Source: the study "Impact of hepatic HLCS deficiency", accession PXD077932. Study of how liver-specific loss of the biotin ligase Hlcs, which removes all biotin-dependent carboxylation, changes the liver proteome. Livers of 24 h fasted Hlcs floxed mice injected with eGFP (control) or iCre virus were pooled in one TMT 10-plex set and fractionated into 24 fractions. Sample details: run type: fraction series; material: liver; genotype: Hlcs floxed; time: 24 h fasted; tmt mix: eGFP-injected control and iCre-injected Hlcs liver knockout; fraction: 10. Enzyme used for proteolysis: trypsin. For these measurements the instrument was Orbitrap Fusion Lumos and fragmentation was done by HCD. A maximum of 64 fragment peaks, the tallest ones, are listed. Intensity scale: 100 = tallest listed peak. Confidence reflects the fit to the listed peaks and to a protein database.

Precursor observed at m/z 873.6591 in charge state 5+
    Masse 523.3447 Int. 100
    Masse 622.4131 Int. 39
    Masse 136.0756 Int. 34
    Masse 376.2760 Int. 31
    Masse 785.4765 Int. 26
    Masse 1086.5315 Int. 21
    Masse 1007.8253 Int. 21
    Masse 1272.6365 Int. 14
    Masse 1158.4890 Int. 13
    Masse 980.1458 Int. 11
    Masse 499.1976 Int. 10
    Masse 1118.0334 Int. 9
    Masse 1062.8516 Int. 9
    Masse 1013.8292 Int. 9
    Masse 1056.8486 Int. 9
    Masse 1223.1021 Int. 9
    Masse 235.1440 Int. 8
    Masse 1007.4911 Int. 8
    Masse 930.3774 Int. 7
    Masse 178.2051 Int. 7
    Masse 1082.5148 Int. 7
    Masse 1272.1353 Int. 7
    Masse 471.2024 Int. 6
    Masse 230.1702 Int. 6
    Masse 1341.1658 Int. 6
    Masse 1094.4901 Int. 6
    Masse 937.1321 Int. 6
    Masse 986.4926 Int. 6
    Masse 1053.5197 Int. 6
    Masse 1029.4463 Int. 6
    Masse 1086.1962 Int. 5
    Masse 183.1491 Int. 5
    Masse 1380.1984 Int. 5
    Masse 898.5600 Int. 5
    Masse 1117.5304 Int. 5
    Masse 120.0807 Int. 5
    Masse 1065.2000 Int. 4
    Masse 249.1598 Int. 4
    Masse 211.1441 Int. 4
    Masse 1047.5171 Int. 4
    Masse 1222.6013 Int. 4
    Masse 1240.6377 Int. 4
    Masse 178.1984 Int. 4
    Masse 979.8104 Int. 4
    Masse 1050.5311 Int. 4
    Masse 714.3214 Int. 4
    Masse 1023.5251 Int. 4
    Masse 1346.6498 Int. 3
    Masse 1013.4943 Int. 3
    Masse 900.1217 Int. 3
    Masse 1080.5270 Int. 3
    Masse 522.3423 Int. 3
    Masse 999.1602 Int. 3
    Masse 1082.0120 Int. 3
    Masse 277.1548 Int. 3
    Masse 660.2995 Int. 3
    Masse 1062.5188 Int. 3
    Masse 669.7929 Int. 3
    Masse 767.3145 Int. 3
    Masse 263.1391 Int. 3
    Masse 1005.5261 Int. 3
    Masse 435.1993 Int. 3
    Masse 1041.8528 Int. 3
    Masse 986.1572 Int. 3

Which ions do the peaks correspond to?
376.2760 (y1), 523.3447 (y2), 622.4131 (y3), 785.4765 (y4), 898.5600 (y5), 499.1976 (b4), 767.3145 (b7), 930.3774 (b8), 1029.4463 (b9), 1158.4890 (b10), 1082.0120 (b20(2+)), 1117.5304 (b21(2+)), 1222.6013 (b23(2+)), 1272.1353 (b24(2+)), 979.8104 (b27(3+)), 1013.4943 (b28(3+)), 1062.5188 (b29(3+)), 1086.1962 (b30(3+)), 435.1993 (b4-64), 1094.4901 (b10-64), 669.7929 (b12-18(2+)), 471.2024 (a4), 183.1491 (int. PI-28), 211.1441 (int. PI), 235.1440 (int. YV-28), 249.1598 (int. LY-28), 263.1391 (int. YV), 277.1548 (int. LY), 660.2995 (int. PGNYVE), 120.0807 (F immonium), 136.0756 (Y immonium), 230.1702 (intact tag), 980.1458 (b27(3+) M+1), 1013.8292 (b28(3+) M+1), 1062.8516 (b29(3+) M+1), 1082.5148 (b20(2+) M+1), 1118.0334 (b21(2+) M+1), 1223.1021 (b23(2+) M+1), 1272.6365 (b24(2+) M+1)

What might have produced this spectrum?
  VM[Oxidation]DHPGNYVEPTIVTGLAHDAPIVHQETFAPILYVFK[TMT6plex] 95%

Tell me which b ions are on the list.
b4, b7, b8, b9, b10, b20, b21, b23, b24, b27, b28, b29 and b30.

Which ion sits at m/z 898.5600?
The signal at m/z 898.5600 is annotated y5: the last 5 residues (LYVFK), charge 1+.

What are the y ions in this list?
y1, y2, y3, y4 and y5.